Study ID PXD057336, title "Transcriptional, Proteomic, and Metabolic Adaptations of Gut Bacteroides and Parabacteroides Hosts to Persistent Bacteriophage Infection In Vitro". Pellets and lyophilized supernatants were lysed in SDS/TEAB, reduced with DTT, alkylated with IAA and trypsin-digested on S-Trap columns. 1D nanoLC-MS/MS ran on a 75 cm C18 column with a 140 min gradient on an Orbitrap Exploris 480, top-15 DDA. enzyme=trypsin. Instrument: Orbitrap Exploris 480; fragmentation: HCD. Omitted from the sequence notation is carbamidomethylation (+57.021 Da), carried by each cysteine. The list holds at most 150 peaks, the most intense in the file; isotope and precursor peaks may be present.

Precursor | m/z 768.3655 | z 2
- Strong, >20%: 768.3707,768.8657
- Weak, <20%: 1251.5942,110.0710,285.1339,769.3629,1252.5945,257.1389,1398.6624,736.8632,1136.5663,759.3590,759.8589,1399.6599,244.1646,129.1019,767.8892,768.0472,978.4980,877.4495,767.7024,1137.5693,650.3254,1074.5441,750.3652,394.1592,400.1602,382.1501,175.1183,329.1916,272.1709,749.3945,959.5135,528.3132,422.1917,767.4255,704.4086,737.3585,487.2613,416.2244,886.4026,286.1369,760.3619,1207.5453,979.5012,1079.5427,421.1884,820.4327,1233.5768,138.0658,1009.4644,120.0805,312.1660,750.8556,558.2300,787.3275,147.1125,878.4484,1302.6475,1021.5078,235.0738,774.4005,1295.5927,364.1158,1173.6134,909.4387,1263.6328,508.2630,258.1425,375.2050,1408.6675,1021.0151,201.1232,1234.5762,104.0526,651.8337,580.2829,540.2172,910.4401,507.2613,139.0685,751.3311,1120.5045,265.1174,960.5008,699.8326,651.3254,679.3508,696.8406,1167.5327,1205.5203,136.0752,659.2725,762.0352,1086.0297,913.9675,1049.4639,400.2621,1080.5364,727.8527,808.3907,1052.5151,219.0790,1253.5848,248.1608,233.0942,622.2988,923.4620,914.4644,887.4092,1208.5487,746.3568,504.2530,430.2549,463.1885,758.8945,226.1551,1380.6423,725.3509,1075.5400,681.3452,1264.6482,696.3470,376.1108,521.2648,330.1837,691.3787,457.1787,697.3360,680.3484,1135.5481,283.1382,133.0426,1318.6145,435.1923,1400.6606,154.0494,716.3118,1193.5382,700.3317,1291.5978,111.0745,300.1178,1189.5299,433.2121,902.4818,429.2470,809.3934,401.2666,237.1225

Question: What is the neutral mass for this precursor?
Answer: Applying (m/z − 1.00728) × 2 yields 1534.716 Da.

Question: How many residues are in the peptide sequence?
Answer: A total of 15 residues.

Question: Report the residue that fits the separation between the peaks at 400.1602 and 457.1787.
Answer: Observed difference: 57.0185. Matching residue: glycine (G). Residue mass: 57.0215.

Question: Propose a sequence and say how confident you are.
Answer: HFDGTTGAVYASPGR
Est. probability: 99%

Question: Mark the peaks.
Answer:
110.0710  imm H
111.0745  imm H isotope
120.0805  imm F
136.0752  imm Y
175.1183  y1
257.1389  a2
258.1425  a2 isotope
285.1339  b2
286.1369  b2 isotope
312.1660  y3-NH3
329.1916  y3
382.1501  b3-H2O
400.1602  b3
416.2244  y4
457.1787  b4
487.2613  y5
540.2172  b5-H2O
558.2300  b5
650.3254  y6
651.3254  y6 isotope
659.2725  b6
699.8326  y14++
700.3317  y14++ isotope
749.3945  y7
759.3590  precursor-H2O++
759.8589  precursor-H2O++ isotope
760.3619  precursor-H2O++ 2nd isotope
787.3275  b8
820.4327  y8
877.4495  y9
878.4484  y9 isotope
886.4026  b9
887.4092  b9 isotope
978.4980  y10
979.5012  y10 isotope
1049.4639  b10
1079.5427  y11
1120.5045  b11
1136.5663  y12
1137.5693  y12 isotope
1189.5299  b12-H2O
1207.5453  b12
1208.5487  b12 isotope
1233.5768  y13-H2O
1234.5762  y13-H2O isotope
1251.5942  y13
1252.5945  y13 isotope
1380.6423  y14-H2O
1398.6624  y14
1399.6599  y14 isotope
1400.6606  y14 2nd isotope
Probably co-isolated: KIQDEMTYPGQVK (2+), giving y1 147.1125, y5 528.3132, y6 691.3787, y8 923.4620, b8 1009.4644, y10 1167.5327, b11 1291.5978, y11 1295.5927, y12 1408.6675